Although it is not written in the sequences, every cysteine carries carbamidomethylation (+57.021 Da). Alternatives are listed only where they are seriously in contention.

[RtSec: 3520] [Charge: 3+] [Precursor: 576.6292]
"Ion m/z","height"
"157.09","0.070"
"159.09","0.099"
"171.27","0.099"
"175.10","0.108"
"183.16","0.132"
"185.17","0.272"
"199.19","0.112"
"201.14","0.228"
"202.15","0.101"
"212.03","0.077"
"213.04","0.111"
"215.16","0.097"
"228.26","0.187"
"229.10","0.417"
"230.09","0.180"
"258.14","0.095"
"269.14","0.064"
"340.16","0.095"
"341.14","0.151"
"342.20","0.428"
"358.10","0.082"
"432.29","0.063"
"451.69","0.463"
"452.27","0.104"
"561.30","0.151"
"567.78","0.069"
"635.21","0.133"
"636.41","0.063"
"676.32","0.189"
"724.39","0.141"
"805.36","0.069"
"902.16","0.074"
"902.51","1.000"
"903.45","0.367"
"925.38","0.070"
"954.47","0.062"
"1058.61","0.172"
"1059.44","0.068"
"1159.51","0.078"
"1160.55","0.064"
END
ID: LDLVQTGVPEDEKER (0.99)
PTMs: none | Calculated mass: 1726.8737 Da | Explained intensity: 62% | Bonds covered: 10 of 14 | Organism: Prymnesium parvum | Observed mass: 1726.866 Da
Explained peaks: y1 +R at 175.10 | y3 +KE at 432.29 | y4 +E at 561.30 | y5 +D at 676.32 | y6 +E at 805.36 | y7 +P at 902.51 | y7^2+ at 451.69 | y9 +GV at 1058.61 | y10 +T at 1159.51 | b2 +LD at 229.10 | b3 +L at 342.20 | y1-H2O at 157.09 | y11-H2O^2+ at 635.21 | a2 at 201.14 | y7 M+1 at 903.45 | y9 M+1 at 1059.44 | y10 M+1 at 1160.55

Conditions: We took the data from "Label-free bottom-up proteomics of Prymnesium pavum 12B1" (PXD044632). The analysed material came from Prymnesium parvum. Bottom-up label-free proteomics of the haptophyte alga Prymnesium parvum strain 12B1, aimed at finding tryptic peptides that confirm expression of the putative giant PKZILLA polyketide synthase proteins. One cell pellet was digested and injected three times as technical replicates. Sample details: strain: 12B1; material: lyophilized cell pellet; extract: tryptic peptides (urea/SDS lysate). The peptides result from digestion with trypsin. The peptide ions were fragmented by HCD; the mass spectrometer was Orbitrap Fusion. Expect fragment mass errors of up to 0.5 m/z.